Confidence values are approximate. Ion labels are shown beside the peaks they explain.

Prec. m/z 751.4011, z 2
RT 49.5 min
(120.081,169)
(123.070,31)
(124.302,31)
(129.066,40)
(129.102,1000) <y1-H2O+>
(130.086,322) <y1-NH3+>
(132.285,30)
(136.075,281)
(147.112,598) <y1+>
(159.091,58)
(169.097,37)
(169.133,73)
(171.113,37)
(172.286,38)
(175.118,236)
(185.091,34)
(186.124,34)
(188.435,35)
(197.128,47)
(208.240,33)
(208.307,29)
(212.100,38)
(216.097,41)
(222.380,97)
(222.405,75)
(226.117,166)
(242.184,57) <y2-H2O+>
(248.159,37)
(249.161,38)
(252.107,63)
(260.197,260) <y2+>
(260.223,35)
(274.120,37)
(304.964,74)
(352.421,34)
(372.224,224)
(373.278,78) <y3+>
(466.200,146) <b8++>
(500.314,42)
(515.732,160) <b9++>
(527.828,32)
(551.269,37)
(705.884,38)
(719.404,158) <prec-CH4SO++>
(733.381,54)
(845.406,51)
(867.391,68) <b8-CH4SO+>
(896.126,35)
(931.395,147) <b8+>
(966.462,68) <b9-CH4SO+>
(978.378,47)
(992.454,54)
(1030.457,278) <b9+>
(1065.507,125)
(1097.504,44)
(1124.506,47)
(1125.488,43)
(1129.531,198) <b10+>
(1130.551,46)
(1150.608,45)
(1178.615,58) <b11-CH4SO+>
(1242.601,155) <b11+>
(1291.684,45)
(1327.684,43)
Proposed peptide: M(+15.99)NSDRVPDVVLIK
ID confidence: 90%
Next best: nothing close
PTMs: oxidation on M1 | Chemical formula: C64H112N18O21S | Bond coverage: 5 of 12 | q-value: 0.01 | Protein match: 60S ribosomal export protein NMD3 (Nmd3, Q99L48) | Residues: 393-405 | Taxon: Mus musculus | Order not fixed by the main ion series: M1-D8

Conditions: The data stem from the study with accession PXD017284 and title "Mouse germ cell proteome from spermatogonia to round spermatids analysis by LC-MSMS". Organism: Mus musculus. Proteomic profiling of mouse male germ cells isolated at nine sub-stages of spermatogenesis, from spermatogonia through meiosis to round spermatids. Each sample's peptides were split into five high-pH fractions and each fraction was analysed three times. Conditions of this sample: material: male germ cells; fraction: fraction 3. Cleavage enzyme: trypsin. Acquisition: HCD on Q Exactive HF.